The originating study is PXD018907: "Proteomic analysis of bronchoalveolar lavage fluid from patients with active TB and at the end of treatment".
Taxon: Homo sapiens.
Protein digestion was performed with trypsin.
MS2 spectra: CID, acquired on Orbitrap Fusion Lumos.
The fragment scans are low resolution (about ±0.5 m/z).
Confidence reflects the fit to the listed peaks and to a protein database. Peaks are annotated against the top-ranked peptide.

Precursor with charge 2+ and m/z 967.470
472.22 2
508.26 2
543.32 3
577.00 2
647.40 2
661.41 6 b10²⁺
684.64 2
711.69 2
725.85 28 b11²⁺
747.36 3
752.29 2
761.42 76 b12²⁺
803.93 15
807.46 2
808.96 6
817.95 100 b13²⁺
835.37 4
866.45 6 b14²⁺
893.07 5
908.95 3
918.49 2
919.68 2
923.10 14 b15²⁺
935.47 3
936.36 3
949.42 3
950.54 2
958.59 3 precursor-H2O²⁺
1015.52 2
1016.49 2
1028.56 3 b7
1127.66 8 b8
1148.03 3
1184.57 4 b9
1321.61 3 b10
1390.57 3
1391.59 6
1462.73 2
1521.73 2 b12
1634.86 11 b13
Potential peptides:
1. [TMT6plex]-GDTFSC[Carbamidomethyl]MVGHEALPLA, 0.99
Modified residues: a TMT 6/10/11-plex tag on the N-terminus and carbamidomethylation on C6 | Calculated mass: 1932.9277 Da | Backbone bonds with an ion: 9 of 15 | Species: Homo sapiens | Precursor neutral mass: 1932.925 Da | Termini: one end was not made by the enzyme